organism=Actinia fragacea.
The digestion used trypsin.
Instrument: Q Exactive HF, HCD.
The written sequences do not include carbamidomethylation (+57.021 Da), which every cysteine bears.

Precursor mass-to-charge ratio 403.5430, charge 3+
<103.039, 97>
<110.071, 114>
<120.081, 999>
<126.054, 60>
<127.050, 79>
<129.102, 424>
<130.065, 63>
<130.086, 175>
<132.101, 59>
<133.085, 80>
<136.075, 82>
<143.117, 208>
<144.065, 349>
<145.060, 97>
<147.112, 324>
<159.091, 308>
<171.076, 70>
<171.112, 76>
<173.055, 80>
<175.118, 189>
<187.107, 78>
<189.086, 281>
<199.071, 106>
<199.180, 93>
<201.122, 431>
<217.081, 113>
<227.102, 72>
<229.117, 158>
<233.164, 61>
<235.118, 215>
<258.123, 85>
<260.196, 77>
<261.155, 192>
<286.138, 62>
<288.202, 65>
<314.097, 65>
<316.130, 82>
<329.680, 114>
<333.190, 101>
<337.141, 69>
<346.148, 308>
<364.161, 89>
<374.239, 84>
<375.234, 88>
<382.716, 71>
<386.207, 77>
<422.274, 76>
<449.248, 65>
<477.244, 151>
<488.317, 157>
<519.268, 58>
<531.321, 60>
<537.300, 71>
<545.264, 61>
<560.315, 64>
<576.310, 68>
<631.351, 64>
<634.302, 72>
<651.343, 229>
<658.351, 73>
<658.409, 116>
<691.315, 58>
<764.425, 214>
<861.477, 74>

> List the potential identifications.
DTDLLNDFKK
Certainty: 0.99

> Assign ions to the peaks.
120.081 [Imm-F] | 129.102 [y1-H2O] | 130.086 [y1-NH3] | 147.112 [y1] | 189.086 [a2] | 199.071 [b2-H2O] | 217.081 [b2] | 314.097 [b3-H2O] | 382.716 [y6^2] | 422.274 [y3] | 537.300 [y4] | 651.343 [y5] | 764.425 [y6]